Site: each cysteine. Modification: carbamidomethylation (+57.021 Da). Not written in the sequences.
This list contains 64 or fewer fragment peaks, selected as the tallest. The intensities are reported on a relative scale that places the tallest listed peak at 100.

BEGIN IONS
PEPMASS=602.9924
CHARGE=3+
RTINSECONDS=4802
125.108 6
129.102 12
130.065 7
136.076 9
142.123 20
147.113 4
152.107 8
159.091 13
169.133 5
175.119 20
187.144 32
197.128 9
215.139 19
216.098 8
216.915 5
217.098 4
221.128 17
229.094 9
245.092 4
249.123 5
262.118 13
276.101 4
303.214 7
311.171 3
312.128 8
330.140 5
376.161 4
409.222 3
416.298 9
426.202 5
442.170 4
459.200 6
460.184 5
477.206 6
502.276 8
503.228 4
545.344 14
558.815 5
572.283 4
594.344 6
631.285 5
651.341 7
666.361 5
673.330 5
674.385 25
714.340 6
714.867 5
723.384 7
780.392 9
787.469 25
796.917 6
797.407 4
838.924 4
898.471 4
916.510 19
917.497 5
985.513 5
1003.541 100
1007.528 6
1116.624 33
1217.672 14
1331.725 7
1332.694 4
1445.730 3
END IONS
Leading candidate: LTFNNTISELEEIKR (near certain)
Molecular formula: C79H131N21O27 | Calculated monoisotopic mass: 1805.9523 Da | Residues whose order the peaks leave open: L1-T2
Peak annotations:
175.119,y1
187.144,a2
197.128,b2-H2O
215.139,b2
216.098,internal-NT
221.128,internal-TF-CO
229.094,internal-NN
249.123,internal-TF
262.118,internal-FN
303.214,y2
312.128,internal-NNT-H2O
330.140,internal-NNT
376.161,internal-FNN
416.298,y3
477.206,internal-TFNN
502.276,y8^2
545.344,y4
558.815,y9^2
572.283,b5-H2O
666.361,y11^2
673.330,b6-H2O
674.385,y5
714.867,y12-NH3^2
723.384,y12^2
787.469,y6
796.917,y13^2
838.924,y14-NH3^2
916.510,y7
1003.541,y8
1116.624,y9
1217.672,y10
1331.725,y11

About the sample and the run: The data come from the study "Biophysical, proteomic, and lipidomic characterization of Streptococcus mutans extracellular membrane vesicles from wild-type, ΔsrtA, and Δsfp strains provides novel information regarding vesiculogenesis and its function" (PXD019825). Material from Streptococcus mutans serotype C was analysed. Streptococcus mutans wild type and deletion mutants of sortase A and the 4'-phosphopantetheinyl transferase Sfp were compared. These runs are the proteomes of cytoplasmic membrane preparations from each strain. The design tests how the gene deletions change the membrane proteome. The protease here was trypsin. Mass spectrometer: Q Exactive HF.